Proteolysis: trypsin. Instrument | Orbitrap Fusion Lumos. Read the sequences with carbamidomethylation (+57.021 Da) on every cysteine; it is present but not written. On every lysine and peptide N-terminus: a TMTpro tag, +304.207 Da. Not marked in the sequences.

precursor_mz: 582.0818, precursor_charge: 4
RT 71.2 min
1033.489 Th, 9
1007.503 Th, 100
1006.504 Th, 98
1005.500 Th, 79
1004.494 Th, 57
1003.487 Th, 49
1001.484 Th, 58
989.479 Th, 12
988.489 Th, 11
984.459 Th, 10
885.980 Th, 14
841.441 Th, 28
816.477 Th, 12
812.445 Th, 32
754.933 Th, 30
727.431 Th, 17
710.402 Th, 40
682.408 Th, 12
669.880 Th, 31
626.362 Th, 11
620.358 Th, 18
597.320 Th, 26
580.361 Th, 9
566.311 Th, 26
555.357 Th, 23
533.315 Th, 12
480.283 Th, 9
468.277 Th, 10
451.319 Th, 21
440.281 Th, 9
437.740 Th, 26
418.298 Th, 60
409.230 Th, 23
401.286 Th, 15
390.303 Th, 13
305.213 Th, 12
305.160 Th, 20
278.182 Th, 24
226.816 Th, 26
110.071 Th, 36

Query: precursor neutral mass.
It comes to 2324.298 Da, via (m/z − 1.00728) × 4.

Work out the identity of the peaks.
{"y3+": 401.286, "y8++": 626.362, "y9++": 669.880, "y11++": 754.933, "y12++": 812.445, "y13++": 885.980, "b1+": 418.298, "b2+": 555.357, "b2++": 278.182, "b4++": 409.230, "b5++": 437.740, "a1+": 390.303, "imm(H)": 110.071, "tag ion": 305.213}

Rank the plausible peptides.
IHFDGLSSSEKDLLR
How sure: near certain
Competing matches: none found

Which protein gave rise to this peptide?
PilZ domain-containing protein (Bd2524, Q6MK86), residues 200 to 214.

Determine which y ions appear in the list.
y3, y8, y9, y11, y12 and y13.